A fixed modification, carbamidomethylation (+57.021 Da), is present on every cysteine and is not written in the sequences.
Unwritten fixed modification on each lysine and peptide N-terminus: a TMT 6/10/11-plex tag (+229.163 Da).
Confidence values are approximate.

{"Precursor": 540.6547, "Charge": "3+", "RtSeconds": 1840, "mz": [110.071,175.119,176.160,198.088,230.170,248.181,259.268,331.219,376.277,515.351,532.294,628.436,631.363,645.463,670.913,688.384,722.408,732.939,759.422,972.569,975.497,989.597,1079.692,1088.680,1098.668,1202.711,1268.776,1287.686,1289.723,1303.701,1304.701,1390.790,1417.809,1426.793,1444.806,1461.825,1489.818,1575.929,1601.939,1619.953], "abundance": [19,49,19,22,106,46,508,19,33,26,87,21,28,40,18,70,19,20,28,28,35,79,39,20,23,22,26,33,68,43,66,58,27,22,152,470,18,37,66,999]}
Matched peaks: 175.119 y1; 645.463 y3; 989.597 y7; 1202.711 y9; 331.219 b1; 532.294 b3; 631.363 b4; 688.384 b5; 759.422 b6; 975.497 b8; 515.351 y2-NH3; 628.436 y3-NH3; 972.569 y7-NH3; 1619.953 p; 230.170 tag ion
Ranking:
#1 TSNVGASELKR, confident
Mods: only the fixed ones | Theoretical neutral mass: 1618.9408 Da | Precursor error: +0.9 ppm | Explained intensity: 47% | Cleavages seen: 8 of 10 | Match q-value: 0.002 | Protein match: Negative regulator of genetic competence ClpC/MecB (clpC, P37571) | Organism: Bacillus subtilis | Observed mass: 1618.942 Da

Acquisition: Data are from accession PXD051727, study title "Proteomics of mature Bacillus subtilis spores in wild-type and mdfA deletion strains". Sample species: Bacillus subtilis PY79. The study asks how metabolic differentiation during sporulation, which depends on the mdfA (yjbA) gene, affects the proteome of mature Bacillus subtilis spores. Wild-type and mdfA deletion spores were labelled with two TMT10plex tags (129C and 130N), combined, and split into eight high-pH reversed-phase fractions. Recorded for this sample: strain: PY79; material: mature spores; extract: high pH reversed-phase peptide fraction; fraction: 5. Proteins were digested with trypsin. Instrument: Orbitrap Fusion.